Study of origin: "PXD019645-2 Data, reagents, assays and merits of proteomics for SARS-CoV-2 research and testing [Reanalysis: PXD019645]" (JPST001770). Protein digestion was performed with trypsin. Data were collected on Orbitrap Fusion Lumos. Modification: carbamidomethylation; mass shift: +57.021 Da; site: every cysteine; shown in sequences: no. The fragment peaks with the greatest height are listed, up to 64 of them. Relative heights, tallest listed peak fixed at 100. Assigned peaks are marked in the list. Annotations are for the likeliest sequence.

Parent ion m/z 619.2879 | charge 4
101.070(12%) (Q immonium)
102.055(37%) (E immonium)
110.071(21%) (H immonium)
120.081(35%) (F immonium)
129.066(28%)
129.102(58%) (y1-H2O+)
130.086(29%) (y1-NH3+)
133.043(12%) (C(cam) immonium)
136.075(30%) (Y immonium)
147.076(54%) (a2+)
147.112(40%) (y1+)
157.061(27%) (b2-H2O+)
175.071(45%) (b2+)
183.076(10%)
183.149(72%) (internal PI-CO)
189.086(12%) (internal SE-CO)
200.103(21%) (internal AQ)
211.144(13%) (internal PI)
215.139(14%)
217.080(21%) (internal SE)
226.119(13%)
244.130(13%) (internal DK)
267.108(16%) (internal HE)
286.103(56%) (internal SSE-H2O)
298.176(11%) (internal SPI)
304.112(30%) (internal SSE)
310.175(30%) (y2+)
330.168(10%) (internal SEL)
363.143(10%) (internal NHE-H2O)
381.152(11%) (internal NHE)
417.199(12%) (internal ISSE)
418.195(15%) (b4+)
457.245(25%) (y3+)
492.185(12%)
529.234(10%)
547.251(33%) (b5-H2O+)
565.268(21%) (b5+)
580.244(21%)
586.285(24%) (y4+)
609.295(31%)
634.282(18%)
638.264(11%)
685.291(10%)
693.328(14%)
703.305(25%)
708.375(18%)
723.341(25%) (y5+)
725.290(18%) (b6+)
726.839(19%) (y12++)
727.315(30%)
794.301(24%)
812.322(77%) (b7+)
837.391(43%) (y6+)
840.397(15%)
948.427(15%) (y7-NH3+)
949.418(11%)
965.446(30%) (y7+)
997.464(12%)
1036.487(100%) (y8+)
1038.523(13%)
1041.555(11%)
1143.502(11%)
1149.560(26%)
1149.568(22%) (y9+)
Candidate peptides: {"SSDKFCSPISSELAQNHEFYK": "99%"}
Modifications: only the fixed ones | Chemical formula: C108H160N28O37S | Calculated mass: 2473.1220 Da | Matched intensity: 76% | Cleavages seen: 15 of 20 | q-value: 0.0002 | Measured neutral mass: 2473.122 Da